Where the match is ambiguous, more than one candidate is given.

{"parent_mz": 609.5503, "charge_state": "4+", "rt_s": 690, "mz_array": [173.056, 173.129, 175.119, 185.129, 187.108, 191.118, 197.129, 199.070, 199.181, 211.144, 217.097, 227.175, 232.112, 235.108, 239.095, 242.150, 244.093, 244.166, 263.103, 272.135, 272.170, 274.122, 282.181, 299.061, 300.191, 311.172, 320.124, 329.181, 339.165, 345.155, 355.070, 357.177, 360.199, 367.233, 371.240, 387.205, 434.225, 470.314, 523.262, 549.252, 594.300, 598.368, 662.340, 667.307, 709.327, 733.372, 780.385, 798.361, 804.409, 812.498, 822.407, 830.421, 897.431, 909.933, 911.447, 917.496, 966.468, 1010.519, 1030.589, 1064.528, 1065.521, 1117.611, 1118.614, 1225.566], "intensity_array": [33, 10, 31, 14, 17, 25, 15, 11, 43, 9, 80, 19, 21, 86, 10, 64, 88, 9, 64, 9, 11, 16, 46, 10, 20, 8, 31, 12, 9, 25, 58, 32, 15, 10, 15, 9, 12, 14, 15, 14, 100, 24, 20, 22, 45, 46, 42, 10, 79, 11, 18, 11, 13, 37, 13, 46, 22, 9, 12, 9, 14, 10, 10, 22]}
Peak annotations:
ion	m/z
y1+ +R	175.119
y3+ +AN	360.199
y4+ +Y	523.262
y5+ +A	594.300
y6+ +D	709.327
y7+ +I	822.407
y9+ +EL	1064.528
y13++	780.385
y15++ +C(cam)V	909.933
y16++ +I	966.468
b2+ +FD	263.103
b3+ +G	320.124
y2-NH3+	272.135
a2+	235.108
internal-GAL	242.150
internal-DGA	244.093
internal-DGAL	357.177
internal-LIC(cam)	387.205
Proposed peptide: FDGALIC(cam)VSHDRELIDAYANR (0.98)
Molecular formula: C105H163N31O34S; Monoisotopic mass: 2434.1699 Da; Mass error: +0.9 ppm; Explained intensity: 43%; Measured neutral mass: 2434.172 Da; Residues the ladder does not order: F1-D2, A4-L5, C7-V8, S9-R12, E13-L14, A19-N20

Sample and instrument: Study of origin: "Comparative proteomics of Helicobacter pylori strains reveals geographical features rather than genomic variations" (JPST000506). Sample conditions: organism: Helicobacter pylori. Digested with trypsin.